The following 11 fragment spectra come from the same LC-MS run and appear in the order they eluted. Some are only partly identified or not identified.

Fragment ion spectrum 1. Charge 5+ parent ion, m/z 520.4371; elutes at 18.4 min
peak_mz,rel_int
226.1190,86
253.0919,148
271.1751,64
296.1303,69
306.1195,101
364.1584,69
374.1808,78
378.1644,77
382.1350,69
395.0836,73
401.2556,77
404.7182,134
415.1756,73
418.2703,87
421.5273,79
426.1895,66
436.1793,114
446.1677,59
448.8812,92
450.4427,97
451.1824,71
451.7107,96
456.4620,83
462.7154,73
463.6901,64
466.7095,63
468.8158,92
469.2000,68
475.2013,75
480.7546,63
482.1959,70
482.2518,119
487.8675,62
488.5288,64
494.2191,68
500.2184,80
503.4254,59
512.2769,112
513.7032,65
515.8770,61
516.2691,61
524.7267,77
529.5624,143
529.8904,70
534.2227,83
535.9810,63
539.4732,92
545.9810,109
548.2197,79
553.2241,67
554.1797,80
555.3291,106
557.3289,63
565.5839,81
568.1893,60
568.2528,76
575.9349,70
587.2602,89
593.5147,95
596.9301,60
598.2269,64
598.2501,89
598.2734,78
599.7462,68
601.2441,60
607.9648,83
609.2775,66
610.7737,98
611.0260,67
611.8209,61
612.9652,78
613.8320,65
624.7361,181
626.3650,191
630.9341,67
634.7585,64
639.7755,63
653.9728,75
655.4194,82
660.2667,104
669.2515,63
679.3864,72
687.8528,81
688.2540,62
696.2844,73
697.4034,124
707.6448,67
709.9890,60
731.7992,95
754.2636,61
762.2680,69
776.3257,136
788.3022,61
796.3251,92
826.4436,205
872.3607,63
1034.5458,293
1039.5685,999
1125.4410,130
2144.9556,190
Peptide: SAASHDAHPHDEHGDAHEAAHGTLK - high
Elemental formula: C107H156N38O39; Protein match: Cytochrome bo(3) ubiquinol oxidase subunit 4 (qoxD, A0A0H3C7K0); Order taken from the database: S1-H5, D6-D15, G22-K25
Fragment ions: y8-H2O(2+) (404.7182); y4 (418.2703); y9(2+) (482.2518); y5 (555.3291); y6 (626.3650); y7-H2O (679.3864); y7 (697.4034); y8 (826.4436); y10 (1034.5458); y20 (2144.9556)

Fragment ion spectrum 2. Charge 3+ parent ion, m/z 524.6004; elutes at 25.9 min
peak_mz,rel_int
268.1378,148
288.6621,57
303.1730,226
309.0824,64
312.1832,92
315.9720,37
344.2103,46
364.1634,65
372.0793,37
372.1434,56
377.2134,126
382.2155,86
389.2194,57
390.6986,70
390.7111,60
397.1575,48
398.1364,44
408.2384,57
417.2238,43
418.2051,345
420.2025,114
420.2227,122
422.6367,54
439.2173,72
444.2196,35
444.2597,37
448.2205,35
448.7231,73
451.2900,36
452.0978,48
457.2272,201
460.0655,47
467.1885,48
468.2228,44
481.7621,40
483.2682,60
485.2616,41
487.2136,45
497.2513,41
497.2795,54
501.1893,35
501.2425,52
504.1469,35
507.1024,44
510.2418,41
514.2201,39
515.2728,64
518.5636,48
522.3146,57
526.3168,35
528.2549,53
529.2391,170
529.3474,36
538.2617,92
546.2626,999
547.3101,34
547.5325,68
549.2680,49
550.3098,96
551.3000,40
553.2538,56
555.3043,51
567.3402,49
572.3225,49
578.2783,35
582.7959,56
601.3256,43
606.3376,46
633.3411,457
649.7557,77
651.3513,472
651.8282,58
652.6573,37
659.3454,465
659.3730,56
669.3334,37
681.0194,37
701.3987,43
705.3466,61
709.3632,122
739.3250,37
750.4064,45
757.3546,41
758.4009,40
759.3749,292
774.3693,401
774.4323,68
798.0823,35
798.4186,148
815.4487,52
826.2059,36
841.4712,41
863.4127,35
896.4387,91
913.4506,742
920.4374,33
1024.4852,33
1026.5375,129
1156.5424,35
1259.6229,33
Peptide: GPARPATFDIQDGAR - very high
Elemental formula: C67H106N22O22; Protein match: LytT-family transcriptional regulator (CCNA_01682, A0A0H3C8N8); Order taken from the database: G1-P2, A3-R4, P5-A6, G13-R15
Fragment ions: y3 (303.1730); b4 (382.2155); b8-H2O(2+) (390.7111); y4 (418.2051); b9-H2O(2+) (448.2205); b9-NH3(2+) (448.7231); b9(2+) (457.2272); a6 (522.3146); y5-H2O (528.2549); y5-NH3 (529.2391); y10-H2O(2+) (538.2617); y5 (546.2626); b6 (550.3098); b7-H2O (633.3411); b7 (651.3513); y6 (659.3454); y13(2+) (709.3632); y7-NH3 (757.3546); y7 (774.3693); b8 (798.4186); b9-NH3 (896.4387); b9 (913.4506); b10 (1026.5375)

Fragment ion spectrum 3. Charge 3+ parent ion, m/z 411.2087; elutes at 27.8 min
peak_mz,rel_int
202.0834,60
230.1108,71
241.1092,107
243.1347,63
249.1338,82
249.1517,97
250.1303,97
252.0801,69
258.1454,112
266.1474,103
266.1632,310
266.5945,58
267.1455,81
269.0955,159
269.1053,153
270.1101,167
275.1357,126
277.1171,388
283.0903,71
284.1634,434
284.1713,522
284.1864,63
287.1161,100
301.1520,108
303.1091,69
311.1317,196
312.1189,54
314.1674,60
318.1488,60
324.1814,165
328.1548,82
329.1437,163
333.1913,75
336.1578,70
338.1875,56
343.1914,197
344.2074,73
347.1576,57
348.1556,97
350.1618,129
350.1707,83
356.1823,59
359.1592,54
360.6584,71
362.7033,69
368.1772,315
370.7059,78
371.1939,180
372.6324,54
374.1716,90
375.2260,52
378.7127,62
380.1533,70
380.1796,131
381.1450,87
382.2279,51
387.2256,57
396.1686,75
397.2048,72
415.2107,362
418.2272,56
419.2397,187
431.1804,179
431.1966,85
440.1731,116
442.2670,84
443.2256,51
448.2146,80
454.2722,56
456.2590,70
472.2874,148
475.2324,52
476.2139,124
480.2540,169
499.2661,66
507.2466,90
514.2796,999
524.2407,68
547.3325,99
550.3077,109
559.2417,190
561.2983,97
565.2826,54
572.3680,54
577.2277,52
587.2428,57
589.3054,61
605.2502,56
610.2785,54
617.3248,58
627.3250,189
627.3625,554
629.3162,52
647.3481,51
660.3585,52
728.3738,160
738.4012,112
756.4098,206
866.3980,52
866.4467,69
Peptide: FEAGAEIVMHK - very high
Elemental formula: C55H86N14O16S; Protein match: DUF4136 domain-containing protein (CCNA_00124, A0A0H3C597); Order taken from the database: F1-E2, G4-A5, H10-K11
Fragment ions: y4-NH3(2+) (249.1338); y2-H2O (266.1632); y2-NH3 (267.1455); b2 (277.1171); y2 (284.1713); EAGA internal (329.1437); b3 (348.1556); VMH internal (368.1772); GAEI internal (371.1939); y6(2+) (378.7127); y3 (415.2107); b5 (476.2139); y4 (514.2796); b6-H2O (587.2428); b6 (605.2502); y5 (627.3625); y6-H2O (738.4012); y6 (756.4098); y8-H2O (866.4467)

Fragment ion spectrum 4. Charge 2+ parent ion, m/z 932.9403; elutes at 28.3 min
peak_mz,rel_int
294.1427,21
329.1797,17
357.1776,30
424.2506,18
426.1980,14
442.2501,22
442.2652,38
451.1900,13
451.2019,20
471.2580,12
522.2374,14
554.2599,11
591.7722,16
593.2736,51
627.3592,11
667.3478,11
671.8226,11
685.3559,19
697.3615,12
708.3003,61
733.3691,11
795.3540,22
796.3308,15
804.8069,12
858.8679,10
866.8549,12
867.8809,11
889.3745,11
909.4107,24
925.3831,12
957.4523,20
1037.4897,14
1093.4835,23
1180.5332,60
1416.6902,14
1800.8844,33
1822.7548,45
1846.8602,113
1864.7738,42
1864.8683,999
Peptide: LGEGLSQSGQLSDAAM(ox)ER - high
Elemental formula: C74H125N23O31S; Protein match: Exopolyphosphatase GppA (CCNA_01686, A0A0H3C8J7); Order taken from the database: L1-G4, L5-Q7, G9-S12, M16-R18
Fragment ions: b4 (357.1776); y3 (451.2019); y4 (522.2374); y5 (593.2736); b7-H2O (667.3478); b7 (685.3559); y6 (708.3003); y17-NH3(2+) (867.8809); y10 (1093.4835); y11 (1180.5332); precursor (1864.8683)

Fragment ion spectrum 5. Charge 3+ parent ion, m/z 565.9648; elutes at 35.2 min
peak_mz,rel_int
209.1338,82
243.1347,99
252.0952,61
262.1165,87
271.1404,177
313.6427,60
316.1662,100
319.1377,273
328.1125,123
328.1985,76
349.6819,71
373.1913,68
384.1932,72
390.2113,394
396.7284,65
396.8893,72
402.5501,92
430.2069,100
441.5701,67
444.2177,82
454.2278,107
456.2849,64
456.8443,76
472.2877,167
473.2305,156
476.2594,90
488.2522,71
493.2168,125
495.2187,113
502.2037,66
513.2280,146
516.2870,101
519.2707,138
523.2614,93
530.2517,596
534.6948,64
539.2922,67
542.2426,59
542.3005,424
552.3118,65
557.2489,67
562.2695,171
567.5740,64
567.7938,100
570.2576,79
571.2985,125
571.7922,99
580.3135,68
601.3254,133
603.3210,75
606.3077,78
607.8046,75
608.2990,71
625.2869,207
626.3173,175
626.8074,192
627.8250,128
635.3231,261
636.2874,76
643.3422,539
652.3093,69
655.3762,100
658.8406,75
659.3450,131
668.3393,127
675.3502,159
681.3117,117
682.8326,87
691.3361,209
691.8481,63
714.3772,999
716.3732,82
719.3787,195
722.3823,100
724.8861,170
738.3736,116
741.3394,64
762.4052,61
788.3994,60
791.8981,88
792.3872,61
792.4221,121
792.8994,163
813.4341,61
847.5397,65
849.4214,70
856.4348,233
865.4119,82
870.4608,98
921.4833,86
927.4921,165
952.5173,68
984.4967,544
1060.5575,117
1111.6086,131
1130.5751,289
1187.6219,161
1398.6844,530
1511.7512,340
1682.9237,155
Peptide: IAIEQGVEHLM(ox)NAVR - very high
Elemental formula: C72H122N22O23S; Protein match: Polar localization protein TipN (tipN, A0A0H3C899); Order taken from the database: G6-E8, M11-R15
Fragment ions: y3-NH3 (328.1985); y10-CH4SO(2+) (539.2922); y5-CH4SO (542.3005); y10(2+) (571.2985); y11-CH4SO(2+) (603.3210); y5 (606.3077); y11-H2O(2+) (626.3173); y11-NH3(2+) (626.8074); y11(2+) (635.3231); y12-NH3(2+) (691.3361); y6 (719.3787); y14(2+) (791.8981); y7 (856.4348); y8-CH4SO (921.4833); y12 (1398.6844); y13 (1511.7512)

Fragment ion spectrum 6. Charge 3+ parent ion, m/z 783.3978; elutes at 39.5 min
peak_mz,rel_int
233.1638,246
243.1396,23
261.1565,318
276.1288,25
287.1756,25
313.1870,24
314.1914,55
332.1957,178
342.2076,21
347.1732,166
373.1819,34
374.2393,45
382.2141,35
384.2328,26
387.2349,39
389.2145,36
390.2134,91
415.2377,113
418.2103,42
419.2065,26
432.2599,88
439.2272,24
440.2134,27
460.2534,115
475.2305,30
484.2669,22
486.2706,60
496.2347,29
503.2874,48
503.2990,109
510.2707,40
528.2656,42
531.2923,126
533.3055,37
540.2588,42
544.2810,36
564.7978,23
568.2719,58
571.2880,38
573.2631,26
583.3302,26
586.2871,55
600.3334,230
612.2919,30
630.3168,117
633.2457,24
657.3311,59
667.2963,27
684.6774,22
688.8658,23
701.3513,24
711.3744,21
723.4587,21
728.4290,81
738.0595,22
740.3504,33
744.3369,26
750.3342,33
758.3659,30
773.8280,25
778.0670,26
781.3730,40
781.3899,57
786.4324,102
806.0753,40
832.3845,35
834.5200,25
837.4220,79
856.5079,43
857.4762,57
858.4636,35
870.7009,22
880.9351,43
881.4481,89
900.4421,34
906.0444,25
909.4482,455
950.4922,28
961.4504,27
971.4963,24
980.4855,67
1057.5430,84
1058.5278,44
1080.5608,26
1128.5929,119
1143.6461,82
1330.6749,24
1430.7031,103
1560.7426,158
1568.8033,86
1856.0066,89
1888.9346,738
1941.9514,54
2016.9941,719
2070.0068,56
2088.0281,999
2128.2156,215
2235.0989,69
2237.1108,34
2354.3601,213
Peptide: LFAGAAGSLETAMAEAEKPEGAVK - very high
Elemental formula: C102H166N26O35S; Protein match: Aminopeptidase (CCNA_02933, A0A0H3CBT6); Order taken from the database: E10-T11, E15-A16, G21-K24
Fragment ions: a2 (233.1638); y5-H2O(2+) (243.1396); b2 (261.1565); b3-H2O (314.1914); b3 (332.1957); FAGA internal (347.1732); y4 (374.2393); b4 (389.2145); a5 (432.2599); b5 (460.2534); y5 (503.2874); a6 (503.2990); b6 (531.2923); y11(2+) (564.7978); y6 (600.3334); y12(2+) (630.3168); b8-H2O (657.3311); y7 (728.4290); y16(2+) (837.4220); y8 (857.4762); y17(2+) (880.9351); y18-H2O(2+) (900.4421); y18(2+) (909.4482); y20-H2O(2+) (971.4963); y20(2+) (980.4855); y10 (1057.5430); y11 (1128.5929); y13 (1330.6749); y15 (1560.7426); y19 (1888.9346); y20-H2O (1941.9514); y21 (2016.9941); y22-H2O (2070.0068); y22 (2088.0281); y23 (2235.0989)

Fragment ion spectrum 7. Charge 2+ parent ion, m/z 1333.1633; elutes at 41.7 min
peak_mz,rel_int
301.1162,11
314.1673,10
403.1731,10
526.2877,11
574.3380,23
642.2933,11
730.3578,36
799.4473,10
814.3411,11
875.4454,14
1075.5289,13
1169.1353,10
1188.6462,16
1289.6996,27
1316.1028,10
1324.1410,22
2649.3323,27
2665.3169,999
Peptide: LAETTVDGTSGGGMVTVTLMGNGELVR - low
Fragment ions: b3 (314.1673); b7 (730.3578); y8 (875.4454); y22(2+) (1075.5289); y11 (1188.6462); y12 (1289.6996); precursor-H2O(2+) (1324.1410); precursor (2665.3169)

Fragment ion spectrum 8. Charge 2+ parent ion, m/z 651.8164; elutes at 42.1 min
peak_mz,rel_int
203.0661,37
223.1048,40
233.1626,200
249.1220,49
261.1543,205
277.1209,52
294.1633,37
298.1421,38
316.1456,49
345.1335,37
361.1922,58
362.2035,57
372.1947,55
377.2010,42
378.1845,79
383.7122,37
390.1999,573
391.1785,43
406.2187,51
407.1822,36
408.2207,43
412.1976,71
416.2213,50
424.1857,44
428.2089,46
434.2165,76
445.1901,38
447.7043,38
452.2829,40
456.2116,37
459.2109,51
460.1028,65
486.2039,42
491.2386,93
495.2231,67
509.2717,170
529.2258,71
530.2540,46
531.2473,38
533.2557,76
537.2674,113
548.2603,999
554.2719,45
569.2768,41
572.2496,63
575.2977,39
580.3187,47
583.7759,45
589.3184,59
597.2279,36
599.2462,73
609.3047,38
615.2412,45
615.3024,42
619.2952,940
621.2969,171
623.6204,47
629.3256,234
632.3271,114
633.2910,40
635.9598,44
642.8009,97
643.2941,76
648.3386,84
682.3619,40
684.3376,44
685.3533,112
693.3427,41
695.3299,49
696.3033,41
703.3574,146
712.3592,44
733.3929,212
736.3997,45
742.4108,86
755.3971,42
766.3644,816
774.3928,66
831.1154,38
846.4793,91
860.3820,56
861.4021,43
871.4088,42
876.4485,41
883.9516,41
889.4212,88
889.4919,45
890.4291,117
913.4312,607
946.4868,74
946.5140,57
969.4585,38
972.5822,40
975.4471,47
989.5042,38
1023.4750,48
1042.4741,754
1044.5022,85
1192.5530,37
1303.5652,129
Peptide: FLEFFAGGGMAR - very high
Elemental formula: C61H87N15O15S; Protein match: DNA (cytosine-5-)-methyltransferase (CCNA_03741, A0A0H3CFS9); Order taken from the database: F1-L2, G9-R12
Fragment ions: a2 (233.1626); a3 (362.2035); b3-H2O (372.1947); b3 (390.1999); EFF internal (424.1857); y4 (434.2165); y5 (491.2386); EFFA internal (495.2231); a4 (509.2717); b4 (537.2674); y6 (548.2603); y11-H2O(2+) (569.2768); y7 (619.2952); b5 (684.3376); y8 (766.3644); y9 (913.4312); y10 (1042.4741)

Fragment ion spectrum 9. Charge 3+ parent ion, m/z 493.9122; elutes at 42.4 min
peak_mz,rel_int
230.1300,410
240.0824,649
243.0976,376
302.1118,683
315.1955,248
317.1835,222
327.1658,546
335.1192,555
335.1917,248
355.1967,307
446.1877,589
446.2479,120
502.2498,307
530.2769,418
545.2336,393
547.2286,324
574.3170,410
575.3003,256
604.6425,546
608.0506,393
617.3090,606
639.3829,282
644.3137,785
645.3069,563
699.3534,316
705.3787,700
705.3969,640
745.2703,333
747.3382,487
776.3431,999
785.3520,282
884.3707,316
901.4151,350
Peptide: DWKDVMWAISTK - high
Elemental formula: C68H102N16O19S; Protein match: 3-polyprenyl-4-hydroxybenzoate decarboxylase (CCNA_00315, A0A0H3C3A6); Order taken from the database: D1-W2, K3-D4, W7-I9, S10-K12
Fragment ions: b2 (302.1118); y3-H2O (317.1835); y3 (335.1917); MWAI internal (502.2498); b4 (545.2336); b5 (644.3137); y6 (705.3969)

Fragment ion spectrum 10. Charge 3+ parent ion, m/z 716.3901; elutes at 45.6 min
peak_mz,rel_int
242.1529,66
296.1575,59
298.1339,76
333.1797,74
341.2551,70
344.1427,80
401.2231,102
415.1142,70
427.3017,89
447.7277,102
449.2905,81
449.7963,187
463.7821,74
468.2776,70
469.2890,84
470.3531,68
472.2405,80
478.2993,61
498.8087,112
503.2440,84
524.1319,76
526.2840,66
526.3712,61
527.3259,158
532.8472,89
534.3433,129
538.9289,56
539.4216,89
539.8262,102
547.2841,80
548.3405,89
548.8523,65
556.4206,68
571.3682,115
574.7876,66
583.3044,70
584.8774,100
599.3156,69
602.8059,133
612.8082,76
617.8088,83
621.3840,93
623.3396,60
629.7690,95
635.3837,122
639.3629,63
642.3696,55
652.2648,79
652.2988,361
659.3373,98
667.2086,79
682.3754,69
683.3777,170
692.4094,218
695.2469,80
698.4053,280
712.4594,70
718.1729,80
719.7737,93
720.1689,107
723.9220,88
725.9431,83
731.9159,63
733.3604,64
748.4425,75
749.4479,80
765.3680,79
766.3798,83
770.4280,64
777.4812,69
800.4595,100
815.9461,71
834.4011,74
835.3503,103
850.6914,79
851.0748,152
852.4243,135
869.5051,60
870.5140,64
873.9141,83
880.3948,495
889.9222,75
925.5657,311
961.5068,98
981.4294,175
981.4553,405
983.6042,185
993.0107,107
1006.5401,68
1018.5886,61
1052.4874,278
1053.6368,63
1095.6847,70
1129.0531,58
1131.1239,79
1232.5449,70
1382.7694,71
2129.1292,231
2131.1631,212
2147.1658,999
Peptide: KVLKDDLLGLATDLGFDDAK - high
Elemental formula: C96H159N23O32; Protein match: DUF1697 domain-containing protein (CCNA_02193, A0A0H3C982); Order taken from the database: K1-L3, K4-L8, G9-L10, F16-D17, D18-K20
Fragment ions: y5(2+) (298.1339); y3 (333.1797); b3 (341.2551); DDL internal (344.1427); LKDD internal (472.2405); b10-NH3(2+) (539.8262); b10(2+) (548.3405); y11-NH3(2+) (574.7876); y12-H2O(2+) (602.8059); y6 (652.2988); y13-H2O(2+) (659.3373); b6-NH3 (682.3754); b13-NH3(2+) (683.3777); b14(2+) (748.4425); y7 (765.3680); y8 (880.3948); b8 (925.5657); y9 (981.4553); y10 (1052.4874); b10 (1095.6847); b13 (1382.7694); precursor (2147.1658)

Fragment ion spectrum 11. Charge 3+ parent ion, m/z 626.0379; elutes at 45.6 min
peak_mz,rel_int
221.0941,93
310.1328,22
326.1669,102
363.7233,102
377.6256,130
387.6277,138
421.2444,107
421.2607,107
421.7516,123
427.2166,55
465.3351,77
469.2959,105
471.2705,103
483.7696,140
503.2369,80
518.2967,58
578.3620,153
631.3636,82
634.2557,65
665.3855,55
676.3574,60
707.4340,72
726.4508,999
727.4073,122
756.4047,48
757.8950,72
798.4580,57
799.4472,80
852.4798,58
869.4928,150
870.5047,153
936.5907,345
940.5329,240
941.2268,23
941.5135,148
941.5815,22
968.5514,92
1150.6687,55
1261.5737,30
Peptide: LTHILYGAAPIPLDLLR - high
Elemental formula: C89H146N22O22; Protein match: 3-methylmercaptopropionyl-CoA ligase (CCNA_01017, A0A0H3C6Y6); Order taken from the database: L1-L5, Y6-G7, P10-I11, P12-R17
Fragment ions: YG internal (221.0941); y6(2+) (363.7233); b5 (578.3620); y6 (726.4508); b7 (798.4580); b8 (869.4928); y8 (936.5907); b9 (940.5329); b11 (1150.6687)

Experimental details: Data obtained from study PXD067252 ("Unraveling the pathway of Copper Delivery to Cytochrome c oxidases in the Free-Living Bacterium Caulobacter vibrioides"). Sample from Caulobacter vibrioides NA1000. Sample conditions: strain: NA1000; material: whole cells. Cleavage enzyme: trypsin. Spectrometer: timsTOF Pro.